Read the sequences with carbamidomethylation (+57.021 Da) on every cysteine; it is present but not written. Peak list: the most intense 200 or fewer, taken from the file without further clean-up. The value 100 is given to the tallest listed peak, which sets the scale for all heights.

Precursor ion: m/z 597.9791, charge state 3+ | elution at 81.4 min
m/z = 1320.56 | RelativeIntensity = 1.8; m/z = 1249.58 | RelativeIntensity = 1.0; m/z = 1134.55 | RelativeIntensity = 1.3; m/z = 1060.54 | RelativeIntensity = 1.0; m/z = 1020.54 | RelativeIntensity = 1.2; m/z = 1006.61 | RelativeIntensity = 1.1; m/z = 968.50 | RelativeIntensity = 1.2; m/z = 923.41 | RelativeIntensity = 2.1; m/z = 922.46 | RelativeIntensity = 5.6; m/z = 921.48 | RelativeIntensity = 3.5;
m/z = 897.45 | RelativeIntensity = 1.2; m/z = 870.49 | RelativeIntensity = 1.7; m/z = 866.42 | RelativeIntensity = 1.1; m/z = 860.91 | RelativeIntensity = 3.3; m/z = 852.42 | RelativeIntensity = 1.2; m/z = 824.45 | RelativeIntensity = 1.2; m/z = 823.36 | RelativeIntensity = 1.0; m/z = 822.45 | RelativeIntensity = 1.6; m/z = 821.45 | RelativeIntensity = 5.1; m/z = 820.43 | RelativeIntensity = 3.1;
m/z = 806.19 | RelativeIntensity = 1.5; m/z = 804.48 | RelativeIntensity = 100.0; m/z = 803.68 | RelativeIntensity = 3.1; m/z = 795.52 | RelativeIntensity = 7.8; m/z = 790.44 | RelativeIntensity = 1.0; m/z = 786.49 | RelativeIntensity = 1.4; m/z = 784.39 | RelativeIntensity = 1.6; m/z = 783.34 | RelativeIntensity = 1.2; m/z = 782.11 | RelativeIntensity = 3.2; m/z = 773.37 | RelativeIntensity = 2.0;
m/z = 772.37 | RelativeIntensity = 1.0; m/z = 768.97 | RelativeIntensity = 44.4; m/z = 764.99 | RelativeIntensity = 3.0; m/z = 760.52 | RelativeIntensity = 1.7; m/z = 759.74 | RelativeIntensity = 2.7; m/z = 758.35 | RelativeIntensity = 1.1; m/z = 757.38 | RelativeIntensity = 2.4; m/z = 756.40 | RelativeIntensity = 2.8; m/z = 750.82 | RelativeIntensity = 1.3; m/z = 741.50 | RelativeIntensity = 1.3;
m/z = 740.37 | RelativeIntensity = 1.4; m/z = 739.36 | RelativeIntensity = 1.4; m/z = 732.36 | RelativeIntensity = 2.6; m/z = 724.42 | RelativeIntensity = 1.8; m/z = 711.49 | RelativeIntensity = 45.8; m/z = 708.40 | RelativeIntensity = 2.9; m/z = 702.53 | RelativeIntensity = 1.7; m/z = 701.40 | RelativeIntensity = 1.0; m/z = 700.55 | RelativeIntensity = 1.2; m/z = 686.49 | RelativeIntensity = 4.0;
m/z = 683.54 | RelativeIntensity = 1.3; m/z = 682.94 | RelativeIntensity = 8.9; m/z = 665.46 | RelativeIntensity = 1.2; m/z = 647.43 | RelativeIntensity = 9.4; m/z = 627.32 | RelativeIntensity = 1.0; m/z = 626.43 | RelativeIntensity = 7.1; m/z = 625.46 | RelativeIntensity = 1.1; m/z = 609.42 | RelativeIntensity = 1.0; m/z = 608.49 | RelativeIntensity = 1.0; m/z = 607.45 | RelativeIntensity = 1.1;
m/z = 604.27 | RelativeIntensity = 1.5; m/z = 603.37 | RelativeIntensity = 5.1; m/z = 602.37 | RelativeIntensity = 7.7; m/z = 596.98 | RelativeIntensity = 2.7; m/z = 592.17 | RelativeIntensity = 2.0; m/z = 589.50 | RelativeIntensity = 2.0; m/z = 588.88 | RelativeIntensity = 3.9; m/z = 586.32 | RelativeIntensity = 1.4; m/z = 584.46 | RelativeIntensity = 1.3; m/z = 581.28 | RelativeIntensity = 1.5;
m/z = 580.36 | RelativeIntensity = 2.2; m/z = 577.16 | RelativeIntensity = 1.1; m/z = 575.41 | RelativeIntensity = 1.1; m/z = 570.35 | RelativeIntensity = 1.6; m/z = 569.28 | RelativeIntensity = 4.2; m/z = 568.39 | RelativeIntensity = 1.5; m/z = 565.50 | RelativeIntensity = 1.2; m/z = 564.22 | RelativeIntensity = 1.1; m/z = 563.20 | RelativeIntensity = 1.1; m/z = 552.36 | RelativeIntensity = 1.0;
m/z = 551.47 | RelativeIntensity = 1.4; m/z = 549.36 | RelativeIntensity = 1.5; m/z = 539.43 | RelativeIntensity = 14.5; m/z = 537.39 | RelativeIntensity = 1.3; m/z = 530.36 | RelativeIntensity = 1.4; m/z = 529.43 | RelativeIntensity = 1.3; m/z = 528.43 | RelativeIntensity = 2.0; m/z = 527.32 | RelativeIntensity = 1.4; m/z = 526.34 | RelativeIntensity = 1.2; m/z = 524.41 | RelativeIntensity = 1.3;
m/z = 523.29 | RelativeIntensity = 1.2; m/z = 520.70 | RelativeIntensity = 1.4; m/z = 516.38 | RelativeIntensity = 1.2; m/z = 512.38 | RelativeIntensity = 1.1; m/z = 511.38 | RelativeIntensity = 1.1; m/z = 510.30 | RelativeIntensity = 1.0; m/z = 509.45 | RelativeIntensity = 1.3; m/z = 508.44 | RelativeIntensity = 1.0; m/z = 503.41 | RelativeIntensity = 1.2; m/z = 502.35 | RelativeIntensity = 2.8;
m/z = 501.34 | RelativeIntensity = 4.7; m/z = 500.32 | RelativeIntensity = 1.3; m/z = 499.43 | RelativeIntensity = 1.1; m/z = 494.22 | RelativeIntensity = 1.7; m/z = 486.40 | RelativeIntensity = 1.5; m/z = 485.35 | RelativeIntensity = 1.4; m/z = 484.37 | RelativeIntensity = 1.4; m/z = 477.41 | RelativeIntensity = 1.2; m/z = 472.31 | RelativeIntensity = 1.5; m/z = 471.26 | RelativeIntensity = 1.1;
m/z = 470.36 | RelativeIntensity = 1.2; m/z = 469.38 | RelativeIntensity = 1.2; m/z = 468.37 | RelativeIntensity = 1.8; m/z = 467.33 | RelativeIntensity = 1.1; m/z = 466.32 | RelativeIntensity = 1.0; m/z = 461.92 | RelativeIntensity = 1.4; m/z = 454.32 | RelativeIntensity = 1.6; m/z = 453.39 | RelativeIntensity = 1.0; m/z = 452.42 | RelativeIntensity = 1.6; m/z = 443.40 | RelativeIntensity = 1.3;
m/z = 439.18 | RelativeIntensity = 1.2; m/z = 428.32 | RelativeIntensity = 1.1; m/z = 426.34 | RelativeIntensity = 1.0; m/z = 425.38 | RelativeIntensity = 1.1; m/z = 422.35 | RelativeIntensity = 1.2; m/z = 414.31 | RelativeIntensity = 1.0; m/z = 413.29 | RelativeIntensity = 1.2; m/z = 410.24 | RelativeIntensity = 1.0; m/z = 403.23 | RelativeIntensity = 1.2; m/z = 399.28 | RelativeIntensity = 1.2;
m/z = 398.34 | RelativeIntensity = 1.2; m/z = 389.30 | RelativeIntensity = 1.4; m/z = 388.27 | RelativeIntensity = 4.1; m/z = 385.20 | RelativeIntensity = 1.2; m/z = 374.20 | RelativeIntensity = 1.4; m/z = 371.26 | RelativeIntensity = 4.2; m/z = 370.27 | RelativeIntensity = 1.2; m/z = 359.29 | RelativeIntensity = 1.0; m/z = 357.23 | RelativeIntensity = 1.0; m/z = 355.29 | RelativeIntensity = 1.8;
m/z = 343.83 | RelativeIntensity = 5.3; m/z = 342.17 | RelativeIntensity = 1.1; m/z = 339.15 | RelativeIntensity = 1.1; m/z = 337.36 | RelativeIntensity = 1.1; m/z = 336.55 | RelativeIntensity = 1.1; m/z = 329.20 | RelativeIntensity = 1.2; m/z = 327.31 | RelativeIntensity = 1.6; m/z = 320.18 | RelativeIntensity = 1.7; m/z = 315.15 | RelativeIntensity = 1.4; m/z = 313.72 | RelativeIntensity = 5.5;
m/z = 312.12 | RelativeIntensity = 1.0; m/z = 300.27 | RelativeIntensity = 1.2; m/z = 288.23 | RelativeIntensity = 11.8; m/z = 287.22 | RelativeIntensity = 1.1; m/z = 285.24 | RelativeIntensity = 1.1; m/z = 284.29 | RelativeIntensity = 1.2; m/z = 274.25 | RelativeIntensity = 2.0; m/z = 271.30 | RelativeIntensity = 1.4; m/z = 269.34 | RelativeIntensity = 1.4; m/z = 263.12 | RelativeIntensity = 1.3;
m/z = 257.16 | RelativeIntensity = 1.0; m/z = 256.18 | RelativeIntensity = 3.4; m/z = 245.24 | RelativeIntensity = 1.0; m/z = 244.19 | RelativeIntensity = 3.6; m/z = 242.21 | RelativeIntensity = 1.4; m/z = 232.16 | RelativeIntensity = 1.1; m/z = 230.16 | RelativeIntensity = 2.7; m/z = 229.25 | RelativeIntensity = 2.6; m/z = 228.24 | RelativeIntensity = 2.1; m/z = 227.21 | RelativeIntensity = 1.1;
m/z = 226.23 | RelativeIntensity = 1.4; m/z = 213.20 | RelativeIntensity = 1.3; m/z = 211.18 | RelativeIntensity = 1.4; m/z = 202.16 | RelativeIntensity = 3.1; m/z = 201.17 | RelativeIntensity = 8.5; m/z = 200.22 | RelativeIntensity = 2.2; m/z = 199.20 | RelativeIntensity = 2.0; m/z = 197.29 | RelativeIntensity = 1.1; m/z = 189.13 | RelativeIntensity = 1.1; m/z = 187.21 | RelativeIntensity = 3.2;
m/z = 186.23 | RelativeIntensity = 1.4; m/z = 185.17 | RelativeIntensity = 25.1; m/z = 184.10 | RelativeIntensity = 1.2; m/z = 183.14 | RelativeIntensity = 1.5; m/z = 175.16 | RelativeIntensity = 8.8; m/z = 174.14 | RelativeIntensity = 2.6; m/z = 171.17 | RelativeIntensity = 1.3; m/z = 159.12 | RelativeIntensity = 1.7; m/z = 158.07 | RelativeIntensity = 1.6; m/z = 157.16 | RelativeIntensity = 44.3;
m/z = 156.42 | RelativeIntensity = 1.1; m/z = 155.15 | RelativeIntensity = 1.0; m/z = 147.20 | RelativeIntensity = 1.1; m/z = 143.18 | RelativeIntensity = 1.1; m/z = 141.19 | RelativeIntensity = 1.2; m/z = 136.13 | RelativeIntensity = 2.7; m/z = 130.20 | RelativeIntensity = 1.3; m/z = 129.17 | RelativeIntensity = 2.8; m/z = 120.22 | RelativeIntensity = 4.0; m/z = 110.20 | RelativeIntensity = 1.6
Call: ALADGATDYLDRLEIR
Est. probability: 99%
Mods: none; Error: -0.4 ppm; Share of listed intensity explained: 51%; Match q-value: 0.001; Measured neutral mass: 1790.915 Da
Peak identities: 136.13: Y immonium | 157.16: a2 or y1-18 | 175.16: y1 | 185.17: b2 | 228.24: a3 | 256.18: b3 | 288.23: y2 | 343.83: y5^2 | 371.26: b4 | 539.43: y8^2 | 647.43: y10^2 | 682.94: y11^2 | 686.49: y5 | 711.49: y12^2 | 768.97: y13^2 | 804.48: y14^2 | 860.91: y15^2

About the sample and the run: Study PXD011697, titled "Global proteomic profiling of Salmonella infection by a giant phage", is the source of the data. Organism(s): Salmonella phage SPN3US. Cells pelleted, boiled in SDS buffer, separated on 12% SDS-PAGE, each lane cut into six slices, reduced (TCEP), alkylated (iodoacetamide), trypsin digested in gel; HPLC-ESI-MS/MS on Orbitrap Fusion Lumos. Recorded for this sample: material: cells; medium: M9CA medium with glucose. Cleavage enzyme: trypsin. The mass spectrometer used for acquisition was Orbitrap Fusion Lumos. Expect fragment mass errors of up to 0.5 m/z.